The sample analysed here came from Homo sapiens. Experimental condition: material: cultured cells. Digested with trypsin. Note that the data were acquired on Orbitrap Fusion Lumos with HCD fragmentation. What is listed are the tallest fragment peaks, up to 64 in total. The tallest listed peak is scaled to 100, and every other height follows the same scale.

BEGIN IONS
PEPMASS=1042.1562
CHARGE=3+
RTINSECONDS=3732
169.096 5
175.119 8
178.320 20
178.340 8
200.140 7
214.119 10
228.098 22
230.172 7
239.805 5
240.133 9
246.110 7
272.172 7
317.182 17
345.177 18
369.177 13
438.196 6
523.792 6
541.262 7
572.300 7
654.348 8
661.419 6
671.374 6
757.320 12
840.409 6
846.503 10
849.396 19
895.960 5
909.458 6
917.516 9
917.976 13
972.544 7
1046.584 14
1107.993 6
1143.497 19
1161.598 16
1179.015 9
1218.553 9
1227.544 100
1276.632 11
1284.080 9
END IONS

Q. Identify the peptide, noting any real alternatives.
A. STGVVNIPAAEC(cam)LDEYEDDEAGQK(tmt)ER [near certain]

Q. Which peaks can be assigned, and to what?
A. 169.096: internal PA | 175.119: y1 | 214.119: internal VN | 228.098: b3-H2O | 230.172: whole tag | 240.133: internal PAA | 246.110: b3 | 317.182: a4 | 345.177: b4 | 369.177: internal PAAE | 523.792: y7++ | 541.262: b6-NH3 | 572.300: y8-H2O++ | 654.348: b7-NH3 | 661.419: y3 | 671.374: b7 | 846.503: y5 | 849.396: y12++ | 1046.584: y7 | 1107.993: y16++ | 1143.497: y17++ | 1161.598: y8 | 1179.015: y18++ | 1218.553: y19-H2O++ | 1227.544: y19++ | 1276.632: y9 | 1284.080: y20++

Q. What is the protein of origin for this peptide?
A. PRKC apoptosis WT1 regulator protein (PAWR, Q96IZ0), residues 162 to 187.

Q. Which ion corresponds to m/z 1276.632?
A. The peak at m/z 1276.632 comes from y9, that is, the last 9 residues (DDEAGQKER), charge 1+.